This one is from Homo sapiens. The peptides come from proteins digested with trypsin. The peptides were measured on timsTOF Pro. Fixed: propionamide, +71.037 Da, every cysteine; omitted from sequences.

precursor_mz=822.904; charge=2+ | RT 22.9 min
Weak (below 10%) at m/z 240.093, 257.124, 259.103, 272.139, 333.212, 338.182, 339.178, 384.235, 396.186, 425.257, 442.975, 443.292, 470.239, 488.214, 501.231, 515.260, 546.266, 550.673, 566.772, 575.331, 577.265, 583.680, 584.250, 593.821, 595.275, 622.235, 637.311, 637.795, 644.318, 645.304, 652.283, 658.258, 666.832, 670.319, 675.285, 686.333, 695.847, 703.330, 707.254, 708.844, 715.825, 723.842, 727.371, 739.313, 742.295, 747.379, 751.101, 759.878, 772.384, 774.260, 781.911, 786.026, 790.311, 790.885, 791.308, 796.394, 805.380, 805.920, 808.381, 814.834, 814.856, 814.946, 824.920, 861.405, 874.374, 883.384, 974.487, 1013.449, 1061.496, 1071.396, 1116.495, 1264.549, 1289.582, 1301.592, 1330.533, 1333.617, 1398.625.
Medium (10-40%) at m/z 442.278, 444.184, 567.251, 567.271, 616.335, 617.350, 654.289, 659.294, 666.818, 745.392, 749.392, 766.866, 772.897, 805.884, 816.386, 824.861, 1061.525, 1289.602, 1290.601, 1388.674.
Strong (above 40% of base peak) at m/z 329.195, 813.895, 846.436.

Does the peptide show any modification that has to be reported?
The answer is no.

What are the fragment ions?
m/z 329.195: y3 +PGR
m/z 442.278: y4 +L
m/z 616.335: y6 +SS
m/z 745.392: y7 +E
m/z 846.436: y8 +T
m/z 974.487: y9 +Q
m/z 1061.525: y10 +S
m/z 1289.602: y13 +GGN
m/z 645.304: y13++
m/z 1388.674: y14 +V
m/z 257.124: b2 +QQ
m/z 470.239: b5 +VGG
m/z 1116.495: b11
m/z 425.257: y4-NH3
m/z 727.371: y7-H2O
m/z 686.333: y14-NH3++
m/z 338.182: b3-H2O
m/z 396.186: b4-NH3
m/z 567.251: b6-NH3
m/z 654.289: b7-NH3
m/z 883.384: b9-NH3
m/z 813.895: parent-H2O++
m/z 259.103: int. GNS

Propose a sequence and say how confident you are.
#1 QQVGGNSQTESSLPGR [very high, 99%]

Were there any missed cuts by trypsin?
Count: 0.